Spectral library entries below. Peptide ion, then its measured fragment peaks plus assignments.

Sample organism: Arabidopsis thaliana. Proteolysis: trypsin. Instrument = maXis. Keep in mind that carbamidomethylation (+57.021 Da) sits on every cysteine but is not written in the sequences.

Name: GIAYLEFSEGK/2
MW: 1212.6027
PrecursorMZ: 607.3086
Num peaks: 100
204.137 127 y2
224.137 131 b3-H2O
232.062 129
235.106 336
242.108 66
242.149 267 b3
243.134 200
250.166 108
252.135 101
262.149 59
270.110 131
277.123 219
277.153 101
279.092 63
282.109 95
301.151 74
310.210 127
312.156 151
312.202 101
315.163 148 y3-H2O
328.131 115
330.151 104
333.180 305 y3
338.144 95
341.181 104
345.183 133
346.132 268
348.191 219 IAY internal
364.153 88 EFS internal
367.159 106
375.228 79
398.233 93
406.194 221 YLE internal
419.086 66
420.207 705 y4
422.216 198
431.204 75
439.255 82
441.218 75
449.243 253
457.689 89
460.234 94
462.234 113
463.179 73
463.748 82
473.277 66
475.178 118
475.219 87
476.275 83
477.231 127 AYLE internal
482.259 69
497.245 121
508.271 84
510.220 88
510.289 62
516.223 133
518.269 64
528.281 116
535.270 90
537.319 60
542.217 93
542.302 100
549.186 81
551.331 336
565.311 135
567.277 896 y5
575.322 112
584.269 91
595.337 70
601.251 68
610.317 194
621.290 98
623.396 235
637.336 72
646.299 79
678.310 392 y6-H2O
683.339 66
696.320 845 y6
710.440 86
716.348 133
727.297 120
735.402 98
789.420 75
789.458 85
809.403 999 y7
814.430 127
816.439 99
816.480 98
823.387 66
823.445 77
837.320 101
844.439 67
881.440 143 b8
885.302 79
890.547 146
907.330 68
935.522 121
958.522 112
972.464 564 y8
1043.505 756 y9
Estimated confidence: 99%

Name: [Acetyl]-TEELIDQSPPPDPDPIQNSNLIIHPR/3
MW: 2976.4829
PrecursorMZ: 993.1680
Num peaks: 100
233.166 11
246.144 24
261.160 13
272.172 23 y2
393.214 42
402.152 136 b3
407.194 59 PPPD internal
409.232 12 y3
470.261 14 LIDQ internal
487.242 26 a4
494.225 13
497.230 15 b4-H2O
515.235 375 b4
521.274 26
522.312 13 y4
532.301 16 y9(2+)
557.299 15
558.213 19
576.239 16
596.331 28 y10(2+)
610.311 24 b5-H2O
619.271 19 PPPDPD internal
628.320 308 b5
635.402 16 y5
650.310 19
672.296 13
686.341 12
687.834 56
689.325 42
701.401 49 y12(2+)
706.351 42
731.845 18
743.347 58 b6
770.369 11
783.342 11
786.860 20
795.871 29
796.375 34
803.868 15
807.439 73 y14(2+)
818.365 25
821.378 95
855.409 21
859.451 14 y23(3+)
860.397 12
860.895 47
869.407 216
871.400 31 b7
878.455 25
911.451 14
912.457 15
912.970 14
913.968 21
914.431 12
916.946 25
920.443 102
925.955 67
931.443 15
933.396 12
940.427 77 b8-H2O
950.425 65
953.439 11
955.957 12
958.436 439 b8
959.535 12
962.008 98 y17(2+)
974.965 22
982.461 13
984.456 18
986.496 56
987.802 14
989.177 14
989.994 14
990.456 26
991.508 23
994.953 20
995.524 19
995.944 13
995.984 17
996.609 13
997.987 15
1010.536 999 y18(2+)
1033.532 105
1036.476 11
1046.490 13
1046.523 12
1054.050 170 y19(2+)
1055.557 18
1063.512 36
1109.067 15 y20-H2O(2+)
1118.082 37 y20(2+)
1158.067 15
1162.578 98
1166.583 14 y21-H2O(2+)
1175.592 109 y21(2+)
1232.640 35
1462.683 25
1590.733 27
1613.881 30 y14
1737.806 30
Estimated confidence: 99%